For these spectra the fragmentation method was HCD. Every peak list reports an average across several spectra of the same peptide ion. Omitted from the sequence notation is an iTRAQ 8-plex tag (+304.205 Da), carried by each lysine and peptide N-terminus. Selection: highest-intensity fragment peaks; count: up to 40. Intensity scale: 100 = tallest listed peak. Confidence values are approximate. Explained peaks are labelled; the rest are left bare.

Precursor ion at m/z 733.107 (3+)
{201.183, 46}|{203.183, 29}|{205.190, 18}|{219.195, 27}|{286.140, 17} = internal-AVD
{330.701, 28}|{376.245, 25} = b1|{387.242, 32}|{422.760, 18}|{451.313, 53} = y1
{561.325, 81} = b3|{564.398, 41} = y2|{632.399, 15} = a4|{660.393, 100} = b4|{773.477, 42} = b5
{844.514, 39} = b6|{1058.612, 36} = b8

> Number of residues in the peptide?
A total of 15 residues.

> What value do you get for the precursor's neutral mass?
2196.299 Da, i.e. (m/z − 1.00728) × 3.

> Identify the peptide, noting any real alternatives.
AGQVIAVDFIESVIK - 99%

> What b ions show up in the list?
b1, b3, b4, b5, b6 and b8.

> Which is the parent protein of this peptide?
Phosphoethanolamine N-methyltransferase 3 (NMT3, Q9C6B9), residues 74 to 88.